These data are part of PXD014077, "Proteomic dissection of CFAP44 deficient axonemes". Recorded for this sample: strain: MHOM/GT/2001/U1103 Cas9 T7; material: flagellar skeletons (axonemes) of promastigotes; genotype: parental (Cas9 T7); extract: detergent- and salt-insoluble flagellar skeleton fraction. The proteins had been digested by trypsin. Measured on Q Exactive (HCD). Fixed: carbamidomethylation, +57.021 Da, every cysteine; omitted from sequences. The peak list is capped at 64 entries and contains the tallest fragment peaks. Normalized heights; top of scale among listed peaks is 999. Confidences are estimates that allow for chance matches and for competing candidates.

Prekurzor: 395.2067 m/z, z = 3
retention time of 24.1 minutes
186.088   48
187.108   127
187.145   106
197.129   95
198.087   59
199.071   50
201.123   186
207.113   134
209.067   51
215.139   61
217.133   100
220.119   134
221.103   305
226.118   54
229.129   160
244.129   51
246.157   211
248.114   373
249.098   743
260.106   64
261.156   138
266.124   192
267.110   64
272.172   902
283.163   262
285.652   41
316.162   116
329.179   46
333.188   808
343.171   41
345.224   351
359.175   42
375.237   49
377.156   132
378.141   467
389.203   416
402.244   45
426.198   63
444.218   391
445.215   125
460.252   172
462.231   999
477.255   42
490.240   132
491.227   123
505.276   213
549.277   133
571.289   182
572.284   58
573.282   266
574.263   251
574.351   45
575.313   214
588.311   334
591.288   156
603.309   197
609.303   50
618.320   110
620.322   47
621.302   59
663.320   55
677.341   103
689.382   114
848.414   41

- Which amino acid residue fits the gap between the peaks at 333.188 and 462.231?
  Difference 129.043, in line with glutamate (E) (residue mass 129.043).

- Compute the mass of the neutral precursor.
  A neutral mass of 1182.598 Da follows from (m/z − 1.00728) × 3.

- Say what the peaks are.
  246.157: y(2) +AR
333.188: y(3) +S
462.231: y(4) +E
575.313: y(5) +L
266.124: b(2) +QH
198.087: b(3) 2+ +E
609.303: b(5) +LT
229.129: y(2)-NH3
316.162: y(3)-NH3
444.218: y(4)-H2O
248.114: b(2)-H2O
249.098: b(2)-NH3
377.156: b(3)-H2O
378.141: b(3)-NH3
490.240: b(4)-H2O
491.227: b(4)-NH3
591.288: b(5)-H2O
389.203: precursor-H2O 3+
187.145: LT-CO internal
197.129: LT-H2O internal
215.139: LT internal
267.110: HE internal

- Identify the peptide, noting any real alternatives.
  QHELTLESAR (confident, 99%)

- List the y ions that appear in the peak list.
  y2, y3, y4 and y5.

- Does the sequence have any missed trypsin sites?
  No missed cleavages.